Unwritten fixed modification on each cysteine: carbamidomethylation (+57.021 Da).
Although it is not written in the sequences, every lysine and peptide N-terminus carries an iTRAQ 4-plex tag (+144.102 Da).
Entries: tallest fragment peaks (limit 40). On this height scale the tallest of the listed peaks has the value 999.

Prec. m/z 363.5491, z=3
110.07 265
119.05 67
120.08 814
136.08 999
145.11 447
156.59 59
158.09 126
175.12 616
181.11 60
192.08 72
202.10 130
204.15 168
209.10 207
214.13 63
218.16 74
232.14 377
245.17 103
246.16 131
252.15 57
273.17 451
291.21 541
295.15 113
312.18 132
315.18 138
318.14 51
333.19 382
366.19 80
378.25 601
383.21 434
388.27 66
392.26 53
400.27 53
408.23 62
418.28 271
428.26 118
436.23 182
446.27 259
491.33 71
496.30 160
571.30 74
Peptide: TSIFIAHR (confidence 0.99)
Matched intensity: 54%; Cleavages seen: 7 of 7; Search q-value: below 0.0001; Organism: Mus musculus; Neutral mass: 1087.625 Da; Residues whose order the peaks leave open: none
Peaks accounted for: immonium H 110.07, immonium F 120.08, cleaved tag 145.11, y2 2+ 156.59, y1-NH3 158.09, y1 175.12, int(AH-CO) 181.11, int(AH) 209.10, a1 218.16, b1 246.16, y2-NH3 295.15, y2 312.18, b2-H2O 315.18, b2 333.19, y3-NH3 366.19, y3 383.21, a3 418.28, b3-H2O 428.26, b3 446.27, y4 496.30

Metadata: The sample was obtained from Mus musculus. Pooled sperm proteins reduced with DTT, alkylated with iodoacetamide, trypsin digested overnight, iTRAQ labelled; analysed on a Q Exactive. Sample conditions: material: sperm; itraq mix: Cmtm4 knockout and wild type. Enzymatic digestion was performed using trypsin. Instrument = Q Exactive.